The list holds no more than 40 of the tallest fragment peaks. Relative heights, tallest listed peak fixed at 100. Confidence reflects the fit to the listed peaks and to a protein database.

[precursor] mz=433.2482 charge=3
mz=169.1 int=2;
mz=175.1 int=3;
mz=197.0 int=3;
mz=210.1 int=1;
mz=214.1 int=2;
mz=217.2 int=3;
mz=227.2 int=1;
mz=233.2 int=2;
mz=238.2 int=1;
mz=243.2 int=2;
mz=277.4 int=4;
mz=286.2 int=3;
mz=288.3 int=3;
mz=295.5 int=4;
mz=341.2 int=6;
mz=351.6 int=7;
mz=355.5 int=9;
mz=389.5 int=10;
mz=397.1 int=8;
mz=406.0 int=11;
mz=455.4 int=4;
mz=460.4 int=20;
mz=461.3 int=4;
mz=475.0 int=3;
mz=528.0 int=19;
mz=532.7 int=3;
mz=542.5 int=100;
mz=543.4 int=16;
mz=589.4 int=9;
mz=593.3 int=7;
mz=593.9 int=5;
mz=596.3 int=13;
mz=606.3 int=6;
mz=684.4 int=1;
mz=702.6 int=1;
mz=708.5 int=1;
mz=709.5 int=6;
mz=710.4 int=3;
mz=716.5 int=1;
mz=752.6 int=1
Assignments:
175.1 → y1 +R
288.3 → y2 +I
389.5 → y3 +T
460.4 → y4 +A
589.4 → y5 +E
295.5 → y5 2+
596.3 → b5
709.5 → b6 +L
355.5 → b6 2+
455.4 → b8 2+ +EA
286.2 → y5-H2O 2+
461.3 → y4 M+1
710.4 → b6 M+1
Putative peptide: THLLMLEATIR [98%]
Modifications: none
Molecular formula: C57H100N16O16S
Calculated monoisotopic mass: 1296.7224 Da
Matched intensity: 29%
Observed mass: 1296.723 Da
Residues the ladder does not order: T1-M5

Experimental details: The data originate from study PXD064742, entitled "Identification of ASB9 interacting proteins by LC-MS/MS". Sample from Mus musculus. The digesting enzyme was trypsin. Recorded on LTQ Orbitrap Velos. Fragment masses are of low resolution, good to about 0.5 m/z.